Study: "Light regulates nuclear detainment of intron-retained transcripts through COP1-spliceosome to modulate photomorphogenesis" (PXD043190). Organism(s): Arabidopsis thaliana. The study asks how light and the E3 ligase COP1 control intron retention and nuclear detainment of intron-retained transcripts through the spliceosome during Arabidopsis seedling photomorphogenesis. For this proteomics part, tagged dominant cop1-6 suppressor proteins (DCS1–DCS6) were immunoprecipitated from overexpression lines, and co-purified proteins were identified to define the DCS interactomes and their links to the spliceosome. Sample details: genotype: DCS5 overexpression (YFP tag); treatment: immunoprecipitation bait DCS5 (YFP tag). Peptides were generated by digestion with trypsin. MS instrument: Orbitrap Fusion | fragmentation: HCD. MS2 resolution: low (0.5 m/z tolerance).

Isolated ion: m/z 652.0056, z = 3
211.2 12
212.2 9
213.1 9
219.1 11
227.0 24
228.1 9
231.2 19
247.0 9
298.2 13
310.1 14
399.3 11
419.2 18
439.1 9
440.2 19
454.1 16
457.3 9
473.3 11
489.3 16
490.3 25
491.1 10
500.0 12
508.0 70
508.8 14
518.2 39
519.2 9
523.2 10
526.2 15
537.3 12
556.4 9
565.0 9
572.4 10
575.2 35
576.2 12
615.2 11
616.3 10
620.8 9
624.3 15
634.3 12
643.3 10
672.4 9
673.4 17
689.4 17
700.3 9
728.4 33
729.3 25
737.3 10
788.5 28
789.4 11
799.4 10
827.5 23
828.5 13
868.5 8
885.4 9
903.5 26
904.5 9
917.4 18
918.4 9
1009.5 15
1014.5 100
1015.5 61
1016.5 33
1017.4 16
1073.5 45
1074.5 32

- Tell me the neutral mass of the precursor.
  1952.995 Da, calculated as (m/z − 1.00728) × 3.

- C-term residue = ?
  K = lysine.

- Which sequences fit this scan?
  M[+15.9949]VDGVPLVIPEVNPEAMK (0.99)

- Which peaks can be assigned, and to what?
  575.2 = y5 | 689.4 = y6 +N | 788.5 = y7 +V | 917.4 = y8 +E | 1014.5 = y9 +P | 508.0 = y9^2 | 419.2 = b4 | 518.2 = b5 +V | 615.2 = b6 +P | 728.4 = b7 +L | 827.5 = b8 +V | 219.1 = a2 | 700.3 = a7 | 799.4 = a8 | 519.2 = b5 13C | 576.2 = y5 13C | 789.4 = y7 13C | 828.5 = b8 13C | 918.4 = y8 13C | 1015.5 = y9 13C

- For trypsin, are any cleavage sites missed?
  There are none.